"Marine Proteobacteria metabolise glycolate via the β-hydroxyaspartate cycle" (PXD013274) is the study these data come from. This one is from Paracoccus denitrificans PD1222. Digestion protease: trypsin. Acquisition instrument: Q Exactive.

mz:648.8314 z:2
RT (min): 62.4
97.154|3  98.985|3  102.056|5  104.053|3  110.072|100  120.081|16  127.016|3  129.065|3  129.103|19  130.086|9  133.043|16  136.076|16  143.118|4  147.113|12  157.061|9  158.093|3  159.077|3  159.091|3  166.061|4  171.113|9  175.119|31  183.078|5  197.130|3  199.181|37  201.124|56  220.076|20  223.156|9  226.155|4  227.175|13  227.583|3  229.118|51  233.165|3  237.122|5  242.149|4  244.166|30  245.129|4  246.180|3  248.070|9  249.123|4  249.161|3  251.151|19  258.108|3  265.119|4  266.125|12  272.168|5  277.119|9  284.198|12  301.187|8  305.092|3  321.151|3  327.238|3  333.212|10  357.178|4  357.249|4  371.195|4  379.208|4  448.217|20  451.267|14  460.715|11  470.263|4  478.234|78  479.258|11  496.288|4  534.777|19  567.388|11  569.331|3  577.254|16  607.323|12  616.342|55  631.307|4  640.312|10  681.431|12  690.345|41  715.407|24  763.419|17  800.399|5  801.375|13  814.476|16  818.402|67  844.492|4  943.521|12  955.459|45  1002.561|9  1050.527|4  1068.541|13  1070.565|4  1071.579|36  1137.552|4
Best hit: DILHQLESGER
Assignment confidence: firm
Backbone bonds with an ion: 7 of 10
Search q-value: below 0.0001
Protein: DNA mismatch repair protein MutS (mutS, A1B095)
Precursor neutral mass: 1295.648 Da
Order not shown by the fragments: D1-I2, S8-E10
Peak annotations: 175.119 (y1) | 448.217 (y4) | 577.254 (y5) | 690.345 (y6) | 818.402 (y7) | 955.459 (y8) | 478.234 (y8²⁺) | 1068.541 (y9) | 534.777 (y9²⁺) | 229.118 (b2) | 479.258 (b4) | 607.323 (b5) | 158.093 (y1-NH3) | 800.399 (y7-H2O) | 801.375 (y7-NH3) | 1050.527 (y9-H2O) | 201.124 (a2) | 451.267 (a4) | 640.312 (precursor-NH3²⁺) | 199.181 (internal IL-CO) | 223.156 (internal LH-CO) | 227.175 (internal IL) | 242.149 (internal QL) | 251.151 (internal LH) | 266.125 (internal HQ) | 371.195 (internal QLE) | 379.208 (internal LHQ) | 102.056 (immonium E) | 110.072 (immonium H)
Likely co-fragmented peptide: C(cam)SGTEPFWSVK (2+, m/z 649.30): 147.113 (y1) | 246.180 (y2) | 248.070 (b2) | 305.092 (b3) | 333.212 (y3) | 763.419 (y6) | 1137.552 (y10)